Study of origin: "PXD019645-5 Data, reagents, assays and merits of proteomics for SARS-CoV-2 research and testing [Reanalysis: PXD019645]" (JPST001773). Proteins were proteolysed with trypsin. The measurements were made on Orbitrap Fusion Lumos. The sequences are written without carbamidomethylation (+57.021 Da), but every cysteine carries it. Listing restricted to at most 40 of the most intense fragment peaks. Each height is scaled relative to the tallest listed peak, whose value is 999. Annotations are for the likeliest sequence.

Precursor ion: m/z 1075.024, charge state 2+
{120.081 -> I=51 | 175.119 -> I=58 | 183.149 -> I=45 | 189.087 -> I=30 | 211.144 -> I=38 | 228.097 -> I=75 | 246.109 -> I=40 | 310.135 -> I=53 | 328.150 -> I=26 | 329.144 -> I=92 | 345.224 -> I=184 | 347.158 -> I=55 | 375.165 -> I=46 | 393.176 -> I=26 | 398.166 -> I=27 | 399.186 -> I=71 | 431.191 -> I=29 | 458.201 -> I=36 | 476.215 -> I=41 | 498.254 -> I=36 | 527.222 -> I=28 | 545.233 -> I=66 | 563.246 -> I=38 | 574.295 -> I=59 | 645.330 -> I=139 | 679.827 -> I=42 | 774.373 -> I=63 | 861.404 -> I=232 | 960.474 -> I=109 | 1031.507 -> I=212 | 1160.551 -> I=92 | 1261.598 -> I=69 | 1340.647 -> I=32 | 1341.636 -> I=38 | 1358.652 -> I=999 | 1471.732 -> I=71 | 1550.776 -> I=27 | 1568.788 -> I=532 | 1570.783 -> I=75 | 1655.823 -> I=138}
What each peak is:
m/z 175.119: y1 +R
m/z 345.224: y3 +VA
m/z 574.295: y6 +GGD
m/z 645.330: y7 +A
m/z 774.373: y8 +E
m/z 861.404: y9 +S
m/z 960.474: y10 +V
m/z 1031.507: y11 +A
m/z 1160.551: y12 +E
m/z 1261.598: y13 +T
m/z 1358.652: y14 +P
m/z 679.827: y14²⁺
m/z 1471.732: y15 +L
m/z 1568.788: y16 +P
m/z 1655.823: y17 +S
m/z 189.087: b2 +TS
m/z 246.109: b3 +G
m/z 347.158: b4 +T
m/z 1340.647: y14-H2O
m/z 1341.636: y14-NH3
m/z 1550.776: y16-H2O
m/z 228.097: b3-H2O
m/z 329.144: b4-H2O
m/z 476.215: b5-H2O
m/z 563.246: b6-H2O
m/z 183.149: internal PL-CO
m/z 211.144: internal PL
m/z 328.150: internal PTE
m/z 393.176: internal SGTF
m/z 399.186: internal PTEA
m/z 498.254: internal PTEAV
m/z 120.081: imm(F)
Suggested sequence: TSGTFSPLPTEAVSEAGGDVAR, 0.99
PTMs: none | Bond coverage: 17 of 21 | Measured neutral mass: 2148.033 Da